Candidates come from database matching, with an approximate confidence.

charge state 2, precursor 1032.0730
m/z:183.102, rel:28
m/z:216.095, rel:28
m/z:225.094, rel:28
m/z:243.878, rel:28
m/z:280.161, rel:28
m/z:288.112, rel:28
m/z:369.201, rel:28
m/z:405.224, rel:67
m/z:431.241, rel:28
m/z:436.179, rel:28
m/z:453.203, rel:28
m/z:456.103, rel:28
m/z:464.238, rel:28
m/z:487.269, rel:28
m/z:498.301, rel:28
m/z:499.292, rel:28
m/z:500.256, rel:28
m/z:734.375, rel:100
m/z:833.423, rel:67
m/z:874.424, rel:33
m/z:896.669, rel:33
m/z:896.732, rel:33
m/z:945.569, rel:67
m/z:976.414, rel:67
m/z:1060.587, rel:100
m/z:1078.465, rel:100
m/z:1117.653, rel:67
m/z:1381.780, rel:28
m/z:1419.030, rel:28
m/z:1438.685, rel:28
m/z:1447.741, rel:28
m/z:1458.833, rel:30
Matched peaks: {"y9": 945.569, "y10": 1060.587, "y14": 1458.833, "b6": 734.375}
Putative peptide: LSQYLEVLGDPIASVIAFK
Probability correct: 60%
Lower-ranked matches: something unlisted - 40%
Observed mass: 2062.131 Da

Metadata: For digestion, trypsin was used. Note that the instrument was TripleTOF 6600+.